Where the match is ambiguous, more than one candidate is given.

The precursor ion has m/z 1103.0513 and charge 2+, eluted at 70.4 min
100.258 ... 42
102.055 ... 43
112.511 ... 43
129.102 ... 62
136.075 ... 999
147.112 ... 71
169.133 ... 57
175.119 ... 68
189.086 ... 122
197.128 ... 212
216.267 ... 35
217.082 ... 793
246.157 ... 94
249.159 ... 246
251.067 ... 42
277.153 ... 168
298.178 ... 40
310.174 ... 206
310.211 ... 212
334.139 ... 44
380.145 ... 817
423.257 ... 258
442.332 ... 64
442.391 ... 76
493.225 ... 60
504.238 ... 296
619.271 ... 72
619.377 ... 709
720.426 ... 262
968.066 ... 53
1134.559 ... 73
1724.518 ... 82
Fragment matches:
y1 +K: 147.112
y2 +Y: 310.174
y3 +L: 423.257
y5 +PV: 619.377
y6 +T: 720.426
b2 +SE: 217.082
b3 +Y: 380.145
b4 +L: 493.225
y1-H2O: 129.102
a2: 189.086
int. PV-CO: 169.133
int. PV: 197.128
int. YL-CO: 249.159
int. YL: 277.153
int. PVL: 310.211
Imm-E: 102.055
Imm-Y: 136.075
Match: SEYLYSANDESLLTPVLYK
Estimated confidence: good, 90%
Modifications: none
Elemental formula: C101H153N21O34
Calculated monoisotopic mass: 2204.0889 Da
Precursor error: -0.4 ppm
Matched intensity: 82%
Backbone bonds with an ion: 8 of 18
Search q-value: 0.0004
Protein match: CDP-alcohol phosphatidyltransferase (HMPREF9195_00844, A0AA87NN54)
Location: 2-20
Order not shown by the fragments: S1-E2, Y5-L13, P15-V16

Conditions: Experimental condition: material: cell pellet. Enzyme used for proteolysis: trypsin. Source instrument: Q Exactive.